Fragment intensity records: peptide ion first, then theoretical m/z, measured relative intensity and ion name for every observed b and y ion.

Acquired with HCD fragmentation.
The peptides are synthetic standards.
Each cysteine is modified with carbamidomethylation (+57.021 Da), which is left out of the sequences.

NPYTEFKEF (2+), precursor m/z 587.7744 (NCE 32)
166.086 648 y1
212.103 318 b2
295.129 133 y2
375.166 483 b3
423.224 580 y3
476.214 88 b4
530.753 526 y8^2+
570.292 677 y4
605.257 103 b5
699.335 411 y5
752.325 103 b6
800.383 999 y6
963.446 504 y7
1009.463 56 b8
1060.499 70 y8

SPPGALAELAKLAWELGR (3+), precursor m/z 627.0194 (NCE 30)
175.119 26 y1
185.092 175 b2
282.145 14 b3
345.224 30 y3
474.267 14 y4
486.785 15 y8^2+
578.846 22 y10^2+
660.346 51 y5
678.885 35 y12^2+
731.383 67 y6
735.427 58 y13^2+
770.946 22 y14^2+
799.457 126 y15^2+
844.468 72 y7
847.983 999 y16^2+
972.562 37 y8
1043.600 36 y9
1156.684 18 y10
1285.726 25 y11
1356.763 16 y12

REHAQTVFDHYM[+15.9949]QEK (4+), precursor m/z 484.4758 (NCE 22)
147.113 226 y1
212.109 255 b3^2+
247.627 284 b4^2+
286.151 46 b2
311.656 538 b5^2+
357.660 78 y5^2+
362.177 159 b9^3+
362.180 159 b6^2+
407.863 517 b10^3+
411.714 155 b7^2+
423.210 758 b3
426.189 301 y6^2+
462.218 249 b11^3+
481.219 218 y11^3+
494.247 227 b4
504.898 172 y12^3+
511.230 101 b12^3+
542.762 384 b9^2+
551.249 165 y4
553.916 159 b13^3+
557.237 353 y8^2+
596.930 203 b14^3+
606.771 285 y9^2+
611.292 165 b10^2+
657.295 999 y10^2+
714.313 319 y5
721.324 318 y11^2+
756.843 124 y12^2+
766.341 70 b12^2+
830.370 119 b13^2+

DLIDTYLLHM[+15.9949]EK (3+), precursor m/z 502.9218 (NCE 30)
147.113 122 y1
229.118 999 b2
276.155 26 y2
337.171 32 y5^2+
342.202 31 b3
393.713 117 y6^2+
423.191 248 y3
475.244 281 y7^2+
525.768 594 y8^2+
560.250 709 y4
583.282 976 y9^2+
639.824 902 y10^2+
673.334 765 y5
786.418 530 y6
949.481 262 y7
1050.529 162 y8
1165.556 113 y9

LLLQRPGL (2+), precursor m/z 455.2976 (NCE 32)
132.102 3 y1
189.123 2 y2
227.175 259 b2
285.672 4 y5^2+
286.176 51 y3
312.713 1 b5^2+
340.259 10 b3
342.214 53 y6^2+
398.756 13 y7^2+
442.277 89 y4
468.318 1 b4
570.336 352 y5
624.419 21 b5
683.420 999 y6
778.493 3 b7
796.504 181 y7

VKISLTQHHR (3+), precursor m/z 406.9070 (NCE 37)
175.119 999 y1
225.122 86 y3^2+
228.171 72 b2
271.189 26 b5^2+
312.178 414 y2
339.675 172 y5^2+
341.255 25 b3
396.217 120 y6^2+
439.733 221 y7^2+
449.237 445 y3
496.275 60 y8^2+
577.295 264 y4
678.343 588 y5
791.427 197 y6
878.459 432 y7
991.543 54 y8

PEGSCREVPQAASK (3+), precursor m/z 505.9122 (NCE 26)
147.113 110 y1
227.103 215 b2
234.145 91 y2
301.169 59 y6^2+
408.669 38 b7^2+
458.203 244 b8^2+
570.759 54 b10^2+
601.330 259 y6
606.277 90 b11^2+
641.796 98 b12^2+
645.317 999 y12^2+
685.312 50 b13^2+
709.838 710 y13^2+
915.399 62 b8

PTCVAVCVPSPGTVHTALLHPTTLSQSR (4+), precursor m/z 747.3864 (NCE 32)
175.119 349 y1
199.108 281 b2
359.138 364 b3
445.241 532 y8^2+
458.207 432 b4
477.242 113 y4
513.770 111 y9^2+
521.286 80 y14^3+
529.244 473 b5
570.312 51 y10^2+
590.326 109 y5
628.312 537 b6
639.350 999 y18^3+
662.373 139 y12^2+
668.360 107 y19^3+
691.373 274 y6
700.711 351 y20^3+
712.896 126 y13^2+
732.375 62 b21^3+
781.426 323 y14^2+
788.343 328 b7
792.421 143 y7
830.960 96 y15^2+
889.474 870 y8
909.995 135 y17^2+
958.521 591 y18^2+
1002.037 191 y19^2+
1026.533 270 y9
1050.563 855 y20^2+
1252.701 81 y11
1424.786 78 y13